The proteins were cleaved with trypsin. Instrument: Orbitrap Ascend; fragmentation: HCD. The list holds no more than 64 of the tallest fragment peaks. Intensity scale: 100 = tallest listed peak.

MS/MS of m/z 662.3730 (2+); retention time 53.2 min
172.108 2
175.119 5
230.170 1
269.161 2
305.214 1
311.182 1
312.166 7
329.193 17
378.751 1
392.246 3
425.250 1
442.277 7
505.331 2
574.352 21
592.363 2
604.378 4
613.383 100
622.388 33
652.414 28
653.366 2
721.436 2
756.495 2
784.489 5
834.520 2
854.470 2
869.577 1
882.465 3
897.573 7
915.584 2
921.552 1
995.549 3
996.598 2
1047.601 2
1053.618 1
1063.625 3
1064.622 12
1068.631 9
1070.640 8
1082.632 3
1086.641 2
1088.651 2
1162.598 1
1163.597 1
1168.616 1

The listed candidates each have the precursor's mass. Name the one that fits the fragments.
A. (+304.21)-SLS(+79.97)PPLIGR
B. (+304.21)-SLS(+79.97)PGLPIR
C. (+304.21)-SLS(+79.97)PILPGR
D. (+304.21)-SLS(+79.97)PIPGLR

Pick C, (+304.21)-SLS(+79.97)PILPGR.

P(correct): 0.99
Fragment matches:
175.119: y1
305.214: cleaved tag
311.182: y3-H2O
312.166: y3-NH3
329.193: y3
392.246: b1
425.250: y4-NH3
442.277: y4
505.331: b2
574.352: b3-H3PO4
613.383: precursor-H3PO4++
652.414: y6
653.366: precursor-H2O++
721.436: y7-H3PO4
784.489: b5-H3PO4
834.520: y8-H3PO4
854.470: a5
882.465: b5
897.573: b6-H3PO4
995.549: b6